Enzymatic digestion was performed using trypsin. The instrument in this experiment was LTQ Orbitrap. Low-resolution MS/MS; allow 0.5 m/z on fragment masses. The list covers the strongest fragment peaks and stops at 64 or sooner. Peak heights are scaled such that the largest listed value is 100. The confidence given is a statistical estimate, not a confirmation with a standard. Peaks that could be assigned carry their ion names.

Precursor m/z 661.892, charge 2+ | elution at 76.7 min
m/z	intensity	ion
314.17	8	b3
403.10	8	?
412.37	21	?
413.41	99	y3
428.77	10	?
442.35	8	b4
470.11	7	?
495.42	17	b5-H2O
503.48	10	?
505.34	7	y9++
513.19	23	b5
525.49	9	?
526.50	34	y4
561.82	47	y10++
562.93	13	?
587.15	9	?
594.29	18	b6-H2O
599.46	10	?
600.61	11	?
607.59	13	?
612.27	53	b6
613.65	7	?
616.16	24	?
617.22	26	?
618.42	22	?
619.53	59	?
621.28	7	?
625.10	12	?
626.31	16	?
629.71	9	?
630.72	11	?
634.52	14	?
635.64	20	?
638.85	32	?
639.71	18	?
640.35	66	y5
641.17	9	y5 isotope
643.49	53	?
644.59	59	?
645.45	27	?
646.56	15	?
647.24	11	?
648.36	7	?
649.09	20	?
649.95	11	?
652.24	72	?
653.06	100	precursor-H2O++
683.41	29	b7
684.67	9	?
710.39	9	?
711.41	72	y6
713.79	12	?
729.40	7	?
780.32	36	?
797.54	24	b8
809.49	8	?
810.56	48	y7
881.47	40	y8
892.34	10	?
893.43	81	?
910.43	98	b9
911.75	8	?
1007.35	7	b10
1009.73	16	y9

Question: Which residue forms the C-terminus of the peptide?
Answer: Lysine, written K.

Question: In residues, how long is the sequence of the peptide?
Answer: Residue count: 12.

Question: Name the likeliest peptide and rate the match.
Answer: SLLQAVANLPYK[Label:13C(6)]
Confidence: 0.99

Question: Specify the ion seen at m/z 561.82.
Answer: Identity of m/z 561.82: y10++ - the last 10 residues (LQAVANLPYK), charge 2+.